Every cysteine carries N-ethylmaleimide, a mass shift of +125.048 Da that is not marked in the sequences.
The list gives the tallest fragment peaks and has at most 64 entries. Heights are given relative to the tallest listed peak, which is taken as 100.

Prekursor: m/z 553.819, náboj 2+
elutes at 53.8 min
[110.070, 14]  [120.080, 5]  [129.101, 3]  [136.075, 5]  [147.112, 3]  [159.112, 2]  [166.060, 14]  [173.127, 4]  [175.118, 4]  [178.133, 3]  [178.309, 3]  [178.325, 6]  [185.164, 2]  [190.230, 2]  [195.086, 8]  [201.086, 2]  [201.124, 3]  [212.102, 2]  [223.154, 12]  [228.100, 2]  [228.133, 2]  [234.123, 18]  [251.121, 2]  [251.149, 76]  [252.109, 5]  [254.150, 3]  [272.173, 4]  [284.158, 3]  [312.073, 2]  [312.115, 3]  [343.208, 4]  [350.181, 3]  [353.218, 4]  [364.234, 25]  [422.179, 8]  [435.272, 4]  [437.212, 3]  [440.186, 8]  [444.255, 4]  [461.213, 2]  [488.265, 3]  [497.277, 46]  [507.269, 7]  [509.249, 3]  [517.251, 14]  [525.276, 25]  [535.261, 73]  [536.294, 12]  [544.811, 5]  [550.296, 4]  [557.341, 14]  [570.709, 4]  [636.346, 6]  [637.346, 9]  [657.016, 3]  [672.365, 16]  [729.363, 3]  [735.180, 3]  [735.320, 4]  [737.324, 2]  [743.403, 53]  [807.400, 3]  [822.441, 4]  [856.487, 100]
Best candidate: LHLADLTAPR (very strong, 99%)
Elemental formula: C49H83N15O14
Theoretical neutral mass: 1105.6244 Da
Explained intensity: 55%
Bonds covered: 9 of 9
Observed mass: 1105.623 Da
Termini: one end was not made by the enzyme
Labelled peaks: y1 = 175.118, y2 = 272.173, y3 = 343.208, y4 = 444.255, y5 = 557.341, y6 = 672.365, y7 = 743.403, y8 = 856.487, y9^2 = 497.277, b2 = 251.149, b3 = 364.234, b4 = 435.272, b5 = 550.296, a2 = 223.154, parent-18^2 = 544.811, internal HLAD = 437.212, Imm-H = 110.070

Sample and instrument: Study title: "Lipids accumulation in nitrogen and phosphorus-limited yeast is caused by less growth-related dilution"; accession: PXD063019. Species listed for the study: Yarrowia lipolytica and Rhodotorula toruloides. Conditions of this sample: strain: IFO0880; material: cells; method: label-free data-dependent acquisition, Orbitrap Fusion Lumos. Proteins were cut into peptides with trypsin. Fragmentation used: HCD.